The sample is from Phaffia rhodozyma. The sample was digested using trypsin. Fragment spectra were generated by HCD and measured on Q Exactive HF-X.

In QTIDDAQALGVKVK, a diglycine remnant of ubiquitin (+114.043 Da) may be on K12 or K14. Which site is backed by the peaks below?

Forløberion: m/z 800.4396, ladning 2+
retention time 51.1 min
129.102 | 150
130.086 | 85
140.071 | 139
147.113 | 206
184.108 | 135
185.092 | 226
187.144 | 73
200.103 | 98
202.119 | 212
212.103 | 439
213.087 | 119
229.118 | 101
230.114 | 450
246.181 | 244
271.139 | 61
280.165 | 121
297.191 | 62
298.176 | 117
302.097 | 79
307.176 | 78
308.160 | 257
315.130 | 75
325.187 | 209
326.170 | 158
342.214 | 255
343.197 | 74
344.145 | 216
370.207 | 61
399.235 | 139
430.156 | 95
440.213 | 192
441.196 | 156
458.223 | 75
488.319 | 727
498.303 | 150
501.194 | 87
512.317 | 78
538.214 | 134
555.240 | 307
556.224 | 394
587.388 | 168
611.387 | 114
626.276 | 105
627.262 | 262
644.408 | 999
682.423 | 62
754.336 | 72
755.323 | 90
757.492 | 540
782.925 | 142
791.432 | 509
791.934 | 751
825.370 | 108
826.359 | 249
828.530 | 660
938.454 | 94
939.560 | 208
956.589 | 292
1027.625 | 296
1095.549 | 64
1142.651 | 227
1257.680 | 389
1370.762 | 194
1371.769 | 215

The answer is K12, corresponding to QTIDDAQALGVK[GG]VK. Ion(s) y1 at 147.113 and y2 at 246.181: match for K12, no match for K14.

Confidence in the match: almost certain
Peak annotations:
m/z 129.102: y1-18
m/z 130.086: y1-17
m/z 147.113: y1
m/z 200.103: internal AQ
m/z 202.119: a2
m/z 212.103: b2-18
m/z 213.087: b2-17
m/z 229.118: internal ID
m/z 230.114: b2
m/z 246.181: y2
m/z 271.139: internal AQA
m/z 302.097: internal DDA
m/z 315.130: internal DAQ
m/z 325.187: b3-18
m/z 326.170: b3-17
m/z 342.214: internal VK[GG]
m/z 343.197: b3
m/z 344.145: internal IDD
m/z 370.207: internal QALG
m/z 399.235: internal GVK[GG]
m/z 430.156: internal DDAQ
m/z 440.213: b4-18
m/z 441.196: b4-17
m/z 458.223: b4
m/z 488.319: y3
m/z 498.303: internal GVK[GG]V
m/z 512.317: internal LGVK[GG]
m/z 555.240: b5-18
m/z 556.224: b5-17
m/z 587.388: y4
m/z 626.276: b6-18
m/z 627.262: b6-17
m/z 644.408: y5
m/z 754.336: b7-18
m/z 755.323: b7-17
m/z 757.492: y6
m/z 791.432: precursor-18(2+)
m/z 791.934: precursor-18(2+) 13C
m/z 825.370: b8-18
m/z 826.359: b8-17
m/z 828.530: y7
m/z 938.454: b9-18
m/z 939.560: y8-17
m/z 956.589: y8
m/z 1027.625: y9
m/z 1142.651: y10
m/z 1257.680: y11
m/z 1370.762: y12
m/z 1371.769: y12 13C